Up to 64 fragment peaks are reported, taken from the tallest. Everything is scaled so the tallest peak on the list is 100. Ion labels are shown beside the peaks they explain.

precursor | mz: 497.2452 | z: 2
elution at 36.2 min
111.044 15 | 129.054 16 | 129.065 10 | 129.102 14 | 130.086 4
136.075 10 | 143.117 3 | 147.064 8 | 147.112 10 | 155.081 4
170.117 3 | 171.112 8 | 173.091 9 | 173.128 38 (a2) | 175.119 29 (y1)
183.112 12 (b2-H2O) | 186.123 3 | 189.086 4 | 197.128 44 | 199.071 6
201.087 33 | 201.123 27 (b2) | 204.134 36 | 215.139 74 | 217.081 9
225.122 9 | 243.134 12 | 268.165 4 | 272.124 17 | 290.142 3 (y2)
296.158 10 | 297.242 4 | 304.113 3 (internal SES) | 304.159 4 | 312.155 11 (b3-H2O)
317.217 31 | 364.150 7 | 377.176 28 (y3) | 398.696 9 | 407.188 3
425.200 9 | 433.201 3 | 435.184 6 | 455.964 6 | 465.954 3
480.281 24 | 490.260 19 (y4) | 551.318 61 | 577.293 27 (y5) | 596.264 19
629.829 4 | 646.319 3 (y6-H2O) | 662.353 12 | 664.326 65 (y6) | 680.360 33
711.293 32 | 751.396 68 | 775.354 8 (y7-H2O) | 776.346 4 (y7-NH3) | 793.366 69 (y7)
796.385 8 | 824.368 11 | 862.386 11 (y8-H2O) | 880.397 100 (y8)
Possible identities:
* ISESSISDR | 99%
Mods: none
Chemical formula: C39H68N12O18
Calculated monoisotopic mass: 992.4775 Da
Bonds covered: 8 of 8
Order not fixed by the main ion series: none

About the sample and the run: Sample source (organism): Homo sapiens. Method used for fragmentation: HCD.